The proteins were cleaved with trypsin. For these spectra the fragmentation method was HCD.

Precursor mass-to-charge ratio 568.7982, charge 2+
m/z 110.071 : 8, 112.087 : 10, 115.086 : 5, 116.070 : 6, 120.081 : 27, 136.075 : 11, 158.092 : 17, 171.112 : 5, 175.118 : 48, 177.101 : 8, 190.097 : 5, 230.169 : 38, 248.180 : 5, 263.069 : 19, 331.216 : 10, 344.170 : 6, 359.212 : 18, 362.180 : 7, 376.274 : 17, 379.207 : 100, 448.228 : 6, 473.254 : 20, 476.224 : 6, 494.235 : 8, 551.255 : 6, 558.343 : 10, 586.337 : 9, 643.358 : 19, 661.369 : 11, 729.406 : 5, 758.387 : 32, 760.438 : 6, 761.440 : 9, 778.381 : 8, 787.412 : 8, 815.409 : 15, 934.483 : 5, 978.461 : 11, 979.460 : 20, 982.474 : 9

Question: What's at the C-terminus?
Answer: R (arginine).

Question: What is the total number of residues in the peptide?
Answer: Peptide length = 8 residues.

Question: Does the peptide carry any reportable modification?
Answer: Yes. Reportable: a TMT 6/10/11-plex tag on the N-terminus.

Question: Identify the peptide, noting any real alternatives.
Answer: [+229.1629]-ENLGDGFR
Posterior probability: 99%

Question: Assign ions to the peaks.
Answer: 175.118 is y1, 379.207 is y3, 494.235 is y4, 551.255 is y5, 778.381 is y7, 359.212 is b1, 473.254 is b2, 586.337 is b3, 643.358 is b4, 758.387 is b5, 815.409 is b6, 158.092 is y1-17, 362.180 is y3-17, 476.224 is y4-18, 331.216 is a1, 558.343 is a3, 787.412 is a6, 171.112 is int LG, 112.087 is immonium R-17, 120.081 is immonium F, 230.169 is tag ion

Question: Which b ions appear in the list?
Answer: b1, b2, b3, b4, b5 and b6.

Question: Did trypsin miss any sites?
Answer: Missed cleavages: none.

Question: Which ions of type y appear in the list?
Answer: y1, y3, y4, y5 and y7.

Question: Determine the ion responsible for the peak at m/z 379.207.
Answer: The identity of the m/z 379.207 peak is y3: the last 3 residues (GFR), charge 1+.